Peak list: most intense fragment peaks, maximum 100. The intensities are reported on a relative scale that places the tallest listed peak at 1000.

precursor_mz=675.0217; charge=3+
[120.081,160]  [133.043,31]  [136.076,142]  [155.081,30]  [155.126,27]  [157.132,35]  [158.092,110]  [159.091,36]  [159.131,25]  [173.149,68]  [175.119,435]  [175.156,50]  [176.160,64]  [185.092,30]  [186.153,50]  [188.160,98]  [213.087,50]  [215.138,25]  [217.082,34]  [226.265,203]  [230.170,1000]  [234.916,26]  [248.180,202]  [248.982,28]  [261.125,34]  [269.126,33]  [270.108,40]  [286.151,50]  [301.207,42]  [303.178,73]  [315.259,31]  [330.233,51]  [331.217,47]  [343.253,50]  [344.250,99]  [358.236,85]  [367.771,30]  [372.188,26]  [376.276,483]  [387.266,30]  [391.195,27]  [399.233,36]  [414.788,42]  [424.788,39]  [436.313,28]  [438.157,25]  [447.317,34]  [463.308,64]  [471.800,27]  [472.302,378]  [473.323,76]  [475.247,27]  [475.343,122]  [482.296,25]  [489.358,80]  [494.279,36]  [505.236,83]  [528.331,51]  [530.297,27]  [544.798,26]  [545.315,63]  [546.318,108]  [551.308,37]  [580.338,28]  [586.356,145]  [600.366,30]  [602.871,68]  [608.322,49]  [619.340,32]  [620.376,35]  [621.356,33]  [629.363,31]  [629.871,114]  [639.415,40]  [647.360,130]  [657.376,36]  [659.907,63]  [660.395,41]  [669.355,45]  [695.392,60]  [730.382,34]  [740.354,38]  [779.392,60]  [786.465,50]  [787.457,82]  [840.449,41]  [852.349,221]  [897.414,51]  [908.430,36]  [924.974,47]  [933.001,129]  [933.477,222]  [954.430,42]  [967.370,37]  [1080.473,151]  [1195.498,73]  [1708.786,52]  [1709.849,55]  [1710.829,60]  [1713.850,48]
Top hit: [TMT6plex]-QK[TMT6plex]IDLDSMENSER
Reliability: 99%
Modifications: a TMT 6/10/11-plex tag on the N-terminus and a TMT 6/10/11-plex tag on K2; Chemical formula: C78[13C]8H145N21[15N]2O30S; Share of listed intensity explained: 36%; Cleavages seen: 9 of 12; Taxon: Homo sapiens; Precursor neutral mass: 2022.043 Da
Peak assignments:
ion	m/z
intact tag	230.170
y1	175.119
b4++	472.302
y7	852.349
b6++	586.356
b7++	629.871
y1-NH3	158.092
y4	505.236
y10	1195.498
b8++	695.392
a1	330.233
y2-H2O	286.151
b12++	924.974
b3++	414.788
y8	967.370
b7-NH3++	621.356
y3	391.195

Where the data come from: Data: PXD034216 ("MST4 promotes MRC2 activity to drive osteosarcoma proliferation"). The sample under study is from Homo sapiens. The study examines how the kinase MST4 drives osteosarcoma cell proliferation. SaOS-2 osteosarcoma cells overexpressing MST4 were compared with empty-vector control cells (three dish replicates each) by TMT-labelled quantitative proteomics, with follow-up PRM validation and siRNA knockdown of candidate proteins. The sample: strain: SaOS-2; material: osteosarcoma cells; tmt mix: MST4 overexpression and empty vector control, three replicates each. Enzymatic digestion was performed using trypsin. Instrument = Orbitrap Fusion; fragmentation = HCD.